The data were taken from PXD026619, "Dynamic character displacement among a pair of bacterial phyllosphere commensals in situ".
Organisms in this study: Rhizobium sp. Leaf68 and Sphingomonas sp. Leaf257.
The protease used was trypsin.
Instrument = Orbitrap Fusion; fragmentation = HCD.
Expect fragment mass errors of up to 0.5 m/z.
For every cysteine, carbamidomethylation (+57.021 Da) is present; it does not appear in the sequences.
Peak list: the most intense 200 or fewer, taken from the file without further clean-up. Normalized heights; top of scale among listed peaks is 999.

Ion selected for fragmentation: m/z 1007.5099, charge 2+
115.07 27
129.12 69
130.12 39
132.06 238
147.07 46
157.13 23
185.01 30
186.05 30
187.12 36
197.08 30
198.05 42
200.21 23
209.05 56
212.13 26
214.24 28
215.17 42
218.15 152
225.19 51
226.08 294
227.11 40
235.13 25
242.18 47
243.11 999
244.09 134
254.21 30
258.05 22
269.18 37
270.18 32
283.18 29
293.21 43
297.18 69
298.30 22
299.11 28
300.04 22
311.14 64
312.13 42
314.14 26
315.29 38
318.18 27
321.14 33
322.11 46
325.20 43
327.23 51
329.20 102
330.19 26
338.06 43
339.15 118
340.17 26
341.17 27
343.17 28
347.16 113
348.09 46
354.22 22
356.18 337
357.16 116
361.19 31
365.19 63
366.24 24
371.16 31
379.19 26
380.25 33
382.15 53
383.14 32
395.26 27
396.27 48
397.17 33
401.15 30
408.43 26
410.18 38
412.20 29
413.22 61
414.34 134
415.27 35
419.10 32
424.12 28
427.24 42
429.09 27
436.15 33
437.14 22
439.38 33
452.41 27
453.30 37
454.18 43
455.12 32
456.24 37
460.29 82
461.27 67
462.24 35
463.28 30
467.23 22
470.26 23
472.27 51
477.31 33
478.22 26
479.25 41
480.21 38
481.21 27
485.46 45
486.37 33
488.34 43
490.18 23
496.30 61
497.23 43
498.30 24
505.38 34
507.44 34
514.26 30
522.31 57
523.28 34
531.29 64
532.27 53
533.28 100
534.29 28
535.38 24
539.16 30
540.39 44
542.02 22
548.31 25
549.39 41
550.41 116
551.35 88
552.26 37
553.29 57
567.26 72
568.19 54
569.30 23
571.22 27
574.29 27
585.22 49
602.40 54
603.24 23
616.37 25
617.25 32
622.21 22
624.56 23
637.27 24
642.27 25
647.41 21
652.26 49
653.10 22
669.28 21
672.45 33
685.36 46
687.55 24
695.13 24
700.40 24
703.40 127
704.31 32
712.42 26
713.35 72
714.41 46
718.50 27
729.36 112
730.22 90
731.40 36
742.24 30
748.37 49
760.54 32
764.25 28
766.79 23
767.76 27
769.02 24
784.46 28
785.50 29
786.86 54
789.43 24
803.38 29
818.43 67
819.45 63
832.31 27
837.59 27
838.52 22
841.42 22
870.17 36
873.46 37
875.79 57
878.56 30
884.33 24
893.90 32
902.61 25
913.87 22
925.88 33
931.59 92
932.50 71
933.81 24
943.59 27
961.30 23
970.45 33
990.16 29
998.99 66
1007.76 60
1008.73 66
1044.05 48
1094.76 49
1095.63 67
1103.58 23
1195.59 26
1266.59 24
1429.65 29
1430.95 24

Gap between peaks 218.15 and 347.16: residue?
The match is glutamate (E): gap 129.01, residue mass 129.04.

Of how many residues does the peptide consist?
19 residues.

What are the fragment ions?
147.07 is y1+ | 218.15 is y2+ | 347.16 is y3+ | 460.29 is y4+ | 531.29 is y5+ | 602.40 is y6+ | 703.40 is y7+ | 818.43 is y8+ | 931.59 is y9+ | 1195.59 is y11+ | 243.11 is b2+ | 356.18 is b3+ | 413.22 is b4+ | 748.37 is b7+ | 129.12 is y1-H2O+ | 329.20 is y3-H2O+ | 225.19 is b2-H2O+ | 226.08 is b2-NH3+ | 339.15 is b3-NH3+ | 395.26 is b4-H2O+ | 396.27 is b4-NH3+ | 496.30 is b5-H2O+ | 567.26 is b6-H2O+ | 357.16 is b3+ isotope | 603.24 is y6+ isotope | 704.31 is y7+ isotope

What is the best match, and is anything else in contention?
NQIGTAYATYLDTAAIEAK - 99%

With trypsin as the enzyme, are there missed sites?
Missed sites: 0.